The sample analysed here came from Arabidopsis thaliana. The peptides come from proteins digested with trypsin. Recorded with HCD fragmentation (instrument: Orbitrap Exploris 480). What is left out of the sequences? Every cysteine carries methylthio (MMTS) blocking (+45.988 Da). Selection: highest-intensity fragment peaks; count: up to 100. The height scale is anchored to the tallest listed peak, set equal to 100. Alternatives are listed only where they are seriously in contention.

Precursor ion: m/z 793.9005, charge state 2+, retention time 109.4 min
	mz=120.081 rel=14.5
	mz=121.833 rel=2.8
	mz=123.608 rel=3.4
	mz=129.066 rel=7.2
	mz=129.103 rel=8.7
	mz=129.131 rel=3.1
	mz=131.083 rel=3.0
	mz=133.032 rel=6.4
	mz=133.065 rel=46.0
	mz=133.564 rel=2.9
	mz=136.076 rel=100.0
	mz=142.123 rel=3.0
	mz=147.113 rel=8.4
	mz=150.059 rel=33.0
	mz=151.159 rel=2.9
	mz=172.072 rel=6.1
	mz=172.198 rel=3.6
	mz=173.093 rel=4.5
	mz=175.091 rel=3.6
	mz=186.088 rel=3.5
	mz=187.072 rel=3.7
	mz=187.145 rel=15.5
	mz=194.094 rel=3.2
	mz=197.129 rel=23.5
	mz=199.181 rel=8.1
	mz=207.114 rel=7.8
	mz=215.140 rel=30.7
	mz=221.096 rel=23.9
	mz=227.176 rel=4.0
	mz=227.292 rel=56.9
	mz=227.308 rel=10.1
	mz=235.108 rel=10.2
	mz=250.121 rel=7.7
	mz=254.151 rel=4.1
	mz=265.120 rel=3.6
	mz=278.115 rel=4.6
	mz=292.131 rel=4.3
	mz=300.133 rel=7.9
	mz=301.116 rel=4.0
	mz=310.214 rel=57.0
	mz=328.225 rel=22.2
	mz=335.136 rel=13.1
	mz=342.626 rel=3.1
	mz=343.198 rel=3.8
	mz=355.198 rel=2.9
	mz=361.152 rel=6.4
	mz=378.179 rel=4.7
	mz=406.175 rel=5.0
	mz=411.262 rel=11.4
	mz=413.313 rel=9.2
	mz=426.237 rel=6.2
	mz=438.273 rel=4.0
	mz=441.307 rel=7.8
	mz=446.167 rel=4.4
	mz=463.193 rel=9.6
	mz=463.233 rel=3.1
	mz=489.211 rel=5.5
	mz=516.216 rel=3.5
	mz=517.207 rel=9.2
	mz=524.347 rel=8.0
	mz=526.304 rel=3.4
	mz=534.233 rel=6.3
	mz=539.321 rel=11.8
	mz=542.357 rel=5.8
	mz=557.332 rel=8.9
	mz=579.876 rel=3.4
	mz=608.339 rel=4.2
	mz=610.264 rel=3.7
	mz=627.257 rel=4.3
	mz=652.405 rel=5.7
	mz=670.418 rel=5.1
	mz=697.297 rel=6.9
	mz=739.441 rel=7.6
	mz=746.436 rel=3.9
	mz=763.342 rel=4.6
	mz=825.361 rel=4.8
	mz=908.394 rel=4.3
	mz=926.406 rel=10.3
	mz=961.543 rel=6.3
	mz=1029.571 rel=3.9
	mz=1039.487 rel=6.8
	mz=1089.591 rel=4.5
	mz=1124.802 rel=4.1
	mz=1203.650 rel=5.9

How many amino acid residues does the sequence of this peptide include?
16 residues in total.

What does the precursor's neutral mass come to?
The neutral mass is 1585.786 Da, from (m/z − 1.00728) × 2.

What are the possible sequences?
ITIITGASFGAGNYAM (almost certain)

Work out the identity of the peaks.
immonium Y (136.076), b(3)-H2O+ (310.214), y(1)+ (150.059), b(2)+ (215.140), y(2)+ (221.096), b(2)-H2O+ (197.129), b(3)+ (328.225), a(2)+ (187.145), immonium F (120.081), int. GNY (335.136), int. SF (235.108), a(4)+ (413.313), int. II-CO (199.181), b(5)-H2O+ (524.347), int. GAGN (300.133), b(4)+ (441.307), int. SF-CO (207.114), int. NY-CO (250.121), b(8)-H2O+ (739.441), int. GA (129.066), b(10)+ (961.543), int. GN (172.072), b(13)+ (1203.650), b(5)+ (542.357), b(7)-H2O+ (652.405), b(7)+ (670.418), int. AGNY (406.175), int. NY (278.115), b(12)+ (1089.591), int. SFG (292.131), int. II (227.176), int. ITGA (343.198), int. GAG (186.088)